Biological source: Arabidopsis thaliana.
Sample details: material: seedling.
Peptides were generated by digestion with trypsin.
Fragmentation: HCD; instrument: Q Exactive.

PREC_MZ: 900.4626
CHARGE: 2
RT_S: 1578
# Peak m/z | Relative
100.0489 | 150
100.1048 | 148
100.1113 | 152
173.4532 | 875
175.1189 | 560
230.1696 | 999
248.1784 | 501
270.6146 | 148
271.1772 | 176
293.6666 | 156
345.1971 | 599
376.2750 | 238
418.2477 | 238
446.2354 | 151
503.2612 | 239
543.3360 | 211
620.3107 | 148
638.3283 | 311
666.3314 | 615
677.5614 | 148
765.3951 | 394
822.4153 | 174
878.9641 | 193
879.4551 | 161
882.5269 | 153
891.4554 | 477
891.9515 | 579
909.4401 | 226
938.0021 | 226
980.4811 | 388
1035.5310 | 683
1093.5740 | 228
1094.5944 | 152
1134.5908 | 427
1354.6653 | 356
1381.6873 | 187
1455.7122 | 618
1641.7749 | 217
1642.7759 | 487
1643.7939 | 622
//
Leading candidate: [+229.1629]-DTGYVGSALSSNMIR
How sure: 0.99
PTMs: a TMT 6/10/11-plex tag on the N-terminus | Elemental formula: C73[13C]4H127N20[15N]O26S | Monoisotopic mass: 1798.9086 Da | Mass error: +1.1 ppm | Cleavages seen: 12 of 14 | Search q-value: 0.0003
Peak annotations:
mz,ion
175.1189,y1
230.1696,tag ion
271.1772,y2-17
345.1971,b1
418.2477,a2
446.2354,y8^2
503.2612,b3
620.3107,y5
638.3283,a4
666.3314,b4
765.3951,b5
822.4153,b6
891.4554,y8
891.9515,parent-17^2
909.4401,b7
980.4811,b8
1035.5310,y10
1093.5740,b9
1134.5908,y11
1354.6653,y13
1381.6873,b12
1455.7122,y14